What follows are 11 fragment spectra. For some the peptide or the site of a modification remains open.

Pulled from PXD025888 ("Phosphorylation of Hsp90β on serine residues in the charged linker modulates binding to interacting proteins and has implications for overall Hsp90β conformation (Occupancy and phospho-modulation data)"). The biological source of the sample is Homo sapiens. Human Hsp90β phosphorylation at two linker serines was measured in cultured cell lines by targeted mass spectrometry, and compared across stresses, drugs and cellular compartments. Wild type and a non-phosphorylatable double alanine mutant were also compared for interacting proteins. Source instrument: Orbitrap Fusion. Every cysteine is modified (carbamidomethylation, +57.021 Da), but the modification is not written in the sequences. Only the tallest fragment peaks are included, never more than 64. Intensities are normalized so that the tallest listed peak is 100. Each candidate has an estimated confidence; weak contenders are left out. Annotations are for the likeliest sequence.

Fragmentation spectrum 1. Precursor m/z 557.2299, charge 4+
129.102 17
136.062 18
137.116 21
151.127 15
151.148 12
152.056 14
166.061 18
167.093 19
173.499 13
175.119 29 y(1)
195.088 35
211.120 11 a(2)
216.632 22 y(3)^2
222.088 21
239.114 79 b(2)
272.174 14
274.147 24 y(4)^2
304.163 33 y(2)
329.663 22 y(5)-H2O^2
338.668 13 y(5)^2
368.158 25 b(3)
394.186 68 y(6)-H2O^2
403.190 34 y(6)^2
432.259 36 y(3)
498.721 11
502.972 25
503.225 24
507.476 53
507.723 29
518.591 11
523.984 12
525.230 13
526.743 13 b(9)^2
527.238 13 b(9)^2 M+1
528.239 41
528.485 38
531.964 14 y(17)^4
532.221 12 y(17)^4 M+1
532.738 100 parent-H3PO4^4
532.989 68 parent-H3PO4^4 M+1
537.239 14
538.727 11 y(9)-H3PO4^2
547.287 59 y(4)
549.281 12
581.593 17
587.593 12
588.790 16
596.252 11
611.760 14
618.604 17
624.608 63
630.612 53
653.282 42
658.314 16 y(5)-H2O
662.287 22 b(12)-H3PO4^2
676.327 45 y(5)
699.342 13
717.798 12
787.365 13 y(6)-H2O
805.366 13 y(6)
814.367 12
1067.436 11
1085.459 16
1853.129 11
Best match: THELRQGDDS[Phospho]SDEEDKER
P(correct): 0.60
Not ruled out: THELRQGDDSS[Phospho]DEEDKER [0.35]
Observed mass: 2224.890 Da

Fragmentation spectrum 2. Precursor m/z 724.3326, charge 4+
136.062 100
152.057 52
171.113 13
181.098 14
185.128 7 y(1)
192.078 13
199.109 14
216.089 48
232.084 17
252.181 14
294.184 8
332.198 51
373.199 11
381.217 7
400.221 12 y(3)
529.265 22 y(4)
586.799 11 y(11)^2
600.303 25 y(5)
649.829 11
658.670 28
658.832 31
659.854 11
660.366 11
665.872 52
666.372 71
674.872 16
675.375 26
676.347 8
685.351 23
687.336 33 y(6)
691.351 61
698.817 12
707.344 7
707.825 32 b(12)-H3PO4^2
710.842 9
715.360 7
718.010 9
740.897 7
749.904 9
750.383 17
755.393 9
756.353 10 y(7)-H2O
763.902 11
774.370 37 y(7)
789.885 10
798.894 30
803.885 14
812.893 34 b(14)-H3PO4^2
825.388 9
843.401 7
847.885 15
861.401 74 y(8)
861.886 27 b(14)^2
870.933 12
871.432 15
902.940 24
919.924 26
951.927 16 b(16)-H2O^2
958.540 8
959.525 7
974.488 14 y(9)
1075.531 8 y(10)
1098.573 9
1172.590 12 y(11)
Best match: LR[Label:13C(6)15N(4)]EQGTES[Phospho]R[Label:13C(6)15N(4)]SST[Phospho]PLPTISSSAENTR[Label:13C(6)15N(4)]
P(correct): 0.10
Not ruled out: LR[Label:13C(6)15N(4)]EQGTES[Phospho]R[Label:13C(6)15N(4)]S[Phospho]STPLPTISSSAENTR[Label:13C(6)15N(4)] [0.10]; LR[Label:13C(6)15N(4)]EQGTESR[Label:13C(6)15N(4)]S[Phospho]ST[Phospho]PLPTISSSAENTR[Label:13C(6)15N(4)] [0.10]; LR[Label:13C(6)15N(4)]EQGTES[Phospho]R[Label:13C(6)15N(4)]SS[Phospho]TPLPTISSSAENTR[Label:13C(6)15N(4)] [0.10]
Observed mass: 2893.301 Da

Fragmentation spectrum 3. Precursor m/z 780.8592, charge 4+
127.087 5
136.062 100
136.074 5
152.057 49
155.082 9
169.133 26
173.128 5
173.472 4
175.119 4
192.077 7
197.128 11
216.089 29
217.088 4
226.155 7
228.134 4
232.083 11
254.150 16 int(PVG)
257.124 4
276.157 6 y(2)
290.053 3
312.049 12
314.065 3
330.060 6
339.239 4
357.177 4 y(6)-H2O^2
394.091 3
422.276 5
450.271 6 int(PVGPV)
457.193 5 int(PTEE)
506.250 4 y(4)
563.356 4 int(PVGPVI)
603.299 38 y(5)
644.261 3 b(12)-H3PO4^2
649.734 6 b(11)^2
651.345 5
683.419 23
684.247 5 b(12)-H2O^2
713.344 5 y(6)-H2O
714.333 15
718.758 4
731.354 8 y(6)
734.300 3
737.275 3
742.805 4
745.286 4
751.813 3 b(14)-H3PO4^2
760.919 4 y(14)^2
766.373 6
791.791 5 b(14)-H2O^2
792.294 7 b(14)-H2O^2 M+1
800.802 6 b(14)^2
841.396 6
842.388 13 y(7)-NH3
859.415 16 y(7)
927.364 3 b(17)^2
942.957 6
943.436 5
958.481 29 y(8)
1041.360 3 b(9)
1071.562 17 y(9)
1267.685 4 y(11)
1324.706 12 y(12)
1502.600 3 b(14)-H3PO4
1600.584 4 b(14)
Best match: SQS[Phospho]SERGNDQESSQPVGPVIVQQPTEEK
P(correct): 0.40
Not ruled out: SQSS[Phospho]ERGNDQESSQPVGPVIVQQPTEEK [0.40]; S[Phospho]QSSERGNDQESSQPVGPVIVQQPTEEK [0.15]
Observed mass: 3119.408 Da

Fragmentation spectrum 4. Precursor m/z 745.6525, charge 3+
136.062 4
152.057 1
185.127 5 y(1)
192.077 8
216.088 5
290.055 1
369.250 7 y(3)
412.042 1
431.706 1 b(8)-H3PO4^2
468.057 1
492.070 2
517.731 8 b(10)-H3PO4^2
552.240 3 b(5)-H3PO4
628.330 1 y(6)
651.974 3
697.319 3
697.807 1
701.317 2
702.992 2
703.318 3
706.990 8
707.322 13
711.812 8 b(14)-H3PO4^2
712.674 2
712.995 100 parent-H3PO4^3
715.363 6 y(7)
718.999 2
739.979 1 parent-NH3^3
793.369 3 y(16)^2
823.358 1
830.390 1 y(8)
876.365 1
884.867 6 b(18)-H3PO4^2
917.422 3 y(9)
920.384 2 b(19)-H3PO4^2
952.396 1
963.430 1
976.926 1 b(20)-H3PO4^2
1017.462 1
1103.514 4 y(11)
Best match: NSS[Phospho]R[Label:13C(6)15N(4)]DSGR[Label:13C(6)15N(4)]GDSVSDSGSDALR[Label:13C(6)15N(4)]
P(correct): 0.50
Not ruled out: NS[Phospho]SR[Label:13C(6)15N(4)]DSGR[Label:13C(6)15N(4)]GDSVSDSGSDALR[Label:13C(6)15N(4)] [0.45]
Observed mass: 2233.936 Da

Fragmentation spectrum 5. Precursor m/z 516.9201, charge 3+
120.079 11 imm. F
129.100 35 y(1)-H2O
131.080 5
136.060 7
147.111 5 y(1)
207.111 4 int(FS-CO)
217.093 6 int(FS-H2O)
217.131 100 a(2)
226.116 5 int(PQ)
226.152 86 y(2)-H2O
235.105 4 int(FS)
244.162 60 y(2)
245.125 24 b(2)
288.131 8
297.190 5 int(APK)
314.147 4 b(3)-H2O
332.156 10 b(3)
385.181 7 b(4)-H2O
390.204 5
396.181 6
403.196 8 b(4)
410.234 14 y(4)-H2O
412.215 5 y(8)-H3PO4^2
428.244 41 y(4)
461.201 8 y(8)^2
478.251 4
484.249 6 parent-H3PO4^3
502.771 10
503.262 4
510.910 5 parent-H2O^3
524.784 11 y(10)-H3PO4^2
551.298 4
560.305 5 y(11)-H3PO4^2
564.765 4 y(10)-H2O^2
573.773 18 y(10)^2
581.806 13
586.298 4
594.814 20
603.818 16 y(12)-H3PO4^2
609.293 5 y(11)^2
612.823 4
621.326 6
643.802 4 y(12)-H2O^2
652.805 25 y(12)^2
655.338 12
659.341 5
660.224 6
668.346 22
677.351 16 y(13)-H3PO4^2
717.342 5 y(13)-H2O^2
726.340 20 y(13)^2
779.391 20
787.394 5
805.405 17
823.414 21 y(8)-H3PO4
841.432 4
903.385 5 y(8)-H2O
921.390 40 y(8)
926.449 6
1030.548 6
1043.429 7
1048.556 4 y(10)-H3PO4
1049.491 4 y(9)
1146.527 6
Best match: PFSAPKPQTS[Phospho]PSPK
P(correct): 0.85
Not ruled out: PFSAPKPQT[Phospho]SPSPK [0.10]
Backbone bonds with an ion: 9 of 13
Observed mass: 1547.738 Da
Stretches of unproven order: P7-S10, P11-S12

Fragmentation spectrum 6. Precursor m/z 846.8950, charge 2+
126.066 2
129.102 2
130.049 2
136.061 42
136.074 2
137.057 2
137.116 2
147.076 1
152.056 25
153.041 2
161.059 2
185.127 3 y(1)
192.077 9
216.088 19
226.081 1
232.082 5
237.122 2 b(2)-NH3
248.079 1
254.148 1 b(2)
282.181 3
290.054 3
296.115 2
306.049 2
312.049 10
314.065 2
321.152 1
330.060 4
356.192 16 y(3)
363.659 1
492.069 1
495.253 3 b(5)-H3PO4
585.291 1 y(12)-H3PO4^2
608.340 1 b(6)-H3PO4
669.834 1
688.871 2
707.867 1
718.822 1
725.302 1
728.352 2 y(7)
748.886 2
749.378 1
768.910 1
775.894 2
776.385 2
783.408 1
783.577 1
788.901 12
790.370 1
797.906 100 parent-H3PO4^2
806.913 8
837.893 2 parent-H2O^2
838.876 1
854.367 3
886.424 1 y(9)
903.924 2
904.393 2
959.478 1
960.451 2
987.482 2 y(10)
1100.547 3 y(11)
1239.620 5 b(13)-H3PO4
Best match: SR[Label:13C(6)15N(4)]TAS[Phospho]LTSAASVDGNR[Label:13C(6)15N(4)]
P(correct): 0.80
Not ruled out: SR[Label:13C(6)15N(4)]T[Phospho]ASLTSAASVDGNR[Label:13C(6)15N(4)] [0.15]
Observed mass: 1691.775 Da

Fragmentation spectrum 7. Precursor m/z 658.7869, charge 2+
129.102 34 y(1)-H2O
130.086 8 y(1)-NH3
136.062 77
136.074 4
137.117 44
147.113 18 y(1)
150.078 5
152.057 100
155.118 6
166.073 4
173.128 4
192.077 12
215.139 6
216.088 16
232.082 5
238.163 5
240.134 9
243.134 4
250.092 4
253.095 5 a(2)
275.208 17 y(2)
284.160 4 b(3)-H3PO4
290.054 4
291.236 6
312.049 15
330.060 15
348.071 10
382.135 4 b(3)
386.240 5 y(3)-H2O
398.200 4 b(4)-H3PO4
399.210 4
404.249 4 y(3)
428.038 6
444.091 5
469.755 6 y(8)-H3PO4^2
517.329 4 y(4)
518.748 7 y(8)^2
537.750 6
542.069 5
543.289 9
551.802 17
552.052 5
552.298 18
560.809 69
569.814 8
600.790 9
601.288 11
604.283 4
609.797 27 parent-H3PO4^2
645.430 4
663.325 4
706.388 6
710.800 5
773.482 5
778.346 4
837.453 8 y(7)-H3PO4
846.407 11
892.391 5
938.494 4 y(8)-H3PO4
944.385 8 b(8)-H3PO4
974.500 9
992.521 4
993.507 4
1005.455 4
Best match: S[Phospho]LTNS[Phospho]HLEKK
P(correct): 0.99
Backbone bonds with an ion: 6 of 9
Observed mass: 1315.559 Da
Stretches of unproven order: S1-L2, N4-H6

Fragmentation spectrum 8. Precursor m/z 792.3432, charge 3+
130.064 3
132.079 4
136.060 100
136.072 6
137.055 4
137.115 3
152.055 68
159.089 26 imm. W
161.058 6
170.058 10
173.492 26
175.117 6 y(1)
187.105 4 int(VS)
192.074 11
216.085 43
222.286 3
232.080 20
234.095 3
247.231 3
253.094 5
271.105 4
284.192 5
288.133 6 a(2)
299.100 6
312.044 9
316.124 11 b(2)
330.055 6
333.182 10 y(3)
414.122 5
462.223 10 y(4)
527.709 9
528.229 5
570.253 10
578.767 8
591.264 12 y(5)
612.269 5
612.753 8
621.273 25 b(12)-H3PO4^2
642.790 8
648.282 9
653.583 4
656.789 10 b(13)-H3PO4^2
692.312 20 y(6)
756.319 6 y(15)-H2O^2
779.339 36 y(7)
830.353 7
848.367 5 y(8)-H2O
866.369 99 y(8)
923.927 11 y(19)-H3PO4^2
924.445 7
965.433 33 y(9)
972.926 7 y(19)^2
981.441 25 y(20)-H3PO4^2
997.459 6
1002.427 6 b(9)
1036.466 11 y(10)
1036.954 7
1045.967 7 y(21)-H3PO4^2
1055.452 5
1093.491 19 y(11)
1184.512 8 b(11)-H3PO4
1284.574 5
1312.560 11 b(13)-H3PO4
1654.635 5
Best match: WEDGSRDGVS[Phospho]LGAVSSTEEASR
P(correct): 0.95
Backbone bonds with an ion: 13 of 21
Observed mass: 2374.008 Da
Stretches of unproven order: W1-E2, G4-V9, S10-L11, A20-S21

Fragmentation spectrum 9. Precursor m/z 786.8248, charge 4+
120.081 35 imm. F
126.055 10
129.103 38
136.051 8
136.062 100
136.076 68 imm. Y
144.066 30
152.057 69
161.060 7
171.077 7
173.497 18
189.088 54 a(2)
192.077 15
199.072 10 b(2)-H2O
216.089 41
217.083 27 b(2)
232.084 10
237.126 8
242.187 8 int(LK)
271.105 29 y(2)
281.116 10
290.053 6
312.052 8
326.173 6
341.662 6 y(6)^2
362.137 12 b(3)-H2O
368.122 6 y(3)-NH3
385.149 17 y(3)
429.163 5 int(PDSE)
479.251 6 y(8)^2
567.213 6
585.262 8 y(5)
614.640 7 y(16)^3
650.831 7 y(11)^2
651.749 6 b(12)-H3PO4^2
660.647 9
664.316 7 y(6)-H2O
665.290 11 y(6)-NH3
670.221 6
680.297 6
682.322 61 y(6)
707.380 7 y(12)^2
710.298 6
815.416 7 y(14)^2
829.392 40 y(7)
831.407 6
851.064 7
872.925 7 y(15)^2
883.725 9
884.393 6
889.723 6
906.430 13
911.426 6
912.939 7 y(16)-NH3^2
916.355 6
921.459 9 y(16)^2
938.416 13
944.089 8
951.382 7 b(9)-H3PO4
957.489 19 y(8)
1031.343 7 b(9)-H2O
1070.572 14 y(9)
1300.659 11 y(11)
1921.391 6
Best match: DTYSDRS[Phospho]GSSS[Phospho]PDSEITELKFPSINHD
P(correct): 0.30
Not ruled out: DTYSDRSGS[Phospho]SS[Phospho]PDSEITELKFPSINHD [0.20]; DTYS[Phospho]DRSGSSS[Phospho]PDSEITELKFPSINHD [0.15]; DTYSDRSGSS[Phospho]S[Phospho]PDSEITELKFPSINHD [0.10]
Observed mass: 3143.270 Da

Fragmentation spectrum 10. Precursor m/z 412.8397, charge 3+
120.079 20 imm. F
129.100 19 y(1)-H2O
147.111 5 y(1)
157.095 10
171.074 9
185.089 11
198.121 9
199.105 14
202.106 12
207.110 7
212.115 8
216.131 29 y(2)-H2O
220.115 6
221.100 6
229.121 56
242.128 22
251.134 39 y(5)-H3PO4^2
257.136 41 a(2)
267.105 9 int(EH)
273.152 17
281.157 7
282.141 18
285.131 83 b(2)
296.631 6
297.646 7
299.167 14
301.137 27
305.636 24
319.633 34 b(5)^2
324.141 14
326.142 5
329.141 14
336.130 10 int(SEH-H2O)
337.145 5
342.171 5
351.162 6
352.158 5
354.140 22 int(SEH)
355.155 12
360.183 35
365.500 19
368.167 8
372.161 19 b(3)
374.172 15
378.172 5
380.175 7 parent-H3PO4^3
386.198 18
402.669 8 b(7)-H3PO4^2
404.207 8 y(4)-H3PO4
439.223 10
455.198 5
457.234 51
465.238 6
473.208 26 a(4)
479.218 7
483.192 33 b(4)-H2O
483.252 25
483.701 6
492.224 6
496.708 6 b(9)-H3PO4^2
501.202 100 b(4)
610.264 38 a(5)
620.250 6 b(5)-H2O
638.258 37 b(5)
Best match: HFSEHPS[Phospho]TSK
P(correct): 0.60
Not ruled out: HFSEHPSTS[Phospho]K [0.30]
Observed mass: 1235.497 Da

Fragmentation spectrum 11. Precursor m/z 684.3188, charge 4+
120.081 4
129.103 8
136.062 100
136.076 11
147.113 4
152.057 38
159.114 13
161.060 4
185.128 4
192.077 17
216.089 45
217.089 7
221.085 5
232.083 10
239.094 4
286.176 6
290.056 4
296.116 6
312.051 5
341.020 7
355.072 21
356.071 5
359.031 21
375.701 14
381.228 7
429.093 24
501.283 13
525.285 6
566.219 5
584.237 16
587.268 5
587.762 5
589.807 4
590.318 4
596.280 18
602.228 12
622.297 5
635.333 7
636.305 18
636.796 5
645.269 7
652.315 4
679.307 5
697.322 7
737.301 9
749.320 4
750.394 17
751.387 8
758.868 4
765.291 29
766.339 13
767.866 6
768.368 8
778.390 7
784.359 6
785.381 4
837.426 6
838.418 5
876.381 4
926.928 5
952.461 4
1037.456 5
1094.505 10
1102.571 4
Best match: unknown
Observed mass: 2733.246 Da